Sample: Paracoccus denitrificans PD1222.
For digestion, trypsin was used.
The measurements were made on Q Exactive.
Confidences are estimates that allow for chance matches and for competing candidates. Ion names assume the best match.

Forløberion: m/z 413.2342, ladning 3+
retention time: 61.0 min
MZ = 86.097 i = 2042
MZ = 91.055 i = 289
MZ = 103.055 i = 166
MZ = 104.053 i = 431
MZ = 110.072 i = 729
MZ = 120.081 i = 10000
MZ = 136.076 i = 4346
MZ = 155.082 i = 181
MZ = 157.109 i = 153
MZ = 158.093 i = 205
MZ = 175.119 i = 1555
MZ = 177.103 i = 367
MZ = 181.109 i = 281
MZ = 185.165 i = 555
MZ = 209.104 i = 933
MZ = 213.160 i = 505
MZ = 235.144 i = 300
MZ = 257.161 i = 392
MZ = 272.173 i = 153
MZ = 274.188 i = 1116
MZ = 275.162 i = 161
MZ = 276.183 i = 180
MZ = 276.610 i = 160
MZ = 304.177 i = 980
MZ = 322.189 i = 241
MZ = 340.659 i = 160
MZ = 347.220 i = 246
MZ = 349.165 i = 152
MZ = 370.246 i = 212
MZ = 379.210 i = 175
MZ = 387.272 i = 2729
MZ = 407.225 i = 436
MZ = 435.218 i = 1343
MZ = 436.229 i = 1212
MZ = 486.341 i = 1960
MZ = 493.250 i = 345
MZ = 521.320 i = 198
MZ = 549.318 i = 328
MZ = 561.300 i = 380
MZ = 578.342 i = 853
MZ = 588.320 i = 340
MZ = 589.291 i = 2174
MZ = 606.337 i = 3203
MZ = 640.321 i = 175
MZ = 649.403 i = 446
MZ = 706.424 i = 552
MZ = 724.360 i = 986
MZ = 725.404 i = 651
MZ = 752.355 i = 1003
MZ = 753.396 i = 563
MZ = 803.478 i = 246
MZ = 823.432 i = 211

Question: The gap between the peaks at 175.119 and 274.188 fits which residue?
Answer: The spacing of 99.069 matches valine (V), whose residue mass is 99.068.

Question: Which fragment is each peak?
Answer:
175.119 y_1 +R
274.188 y_2 +V
387.272 y_3 +L
486.341 y_4 +V
649.403 y_5 +Y
706.424 y_6 +G
803.478 y_7 +P
304.177 b_2 +RF
435.218 b_3 +M
589.291 b_5 +PG
752.355 b_6 +Y
157.109 y_1-H2O
158.093 y_1-NH3
257.161 y_2-NH3
370.246 y_3-NH3
276.183 a_2
561.300 a_5
724.360 a_6
155.082 PG internal
185.165 VL-CO internal
213.160 VL internal
86.097 Imm-L/I
104.053 Imm-M
120.081 Imm-F
136.076 Imm-Y

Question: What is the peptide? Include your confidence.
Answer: RFMPGYVLVR, probability 99%

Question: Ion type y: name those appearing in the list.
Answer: y1, y2, y3, y4, y5, y6 and y7.

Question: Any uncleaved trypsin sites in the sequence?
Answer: The missed-cleavage count is 1, with no cut after R1.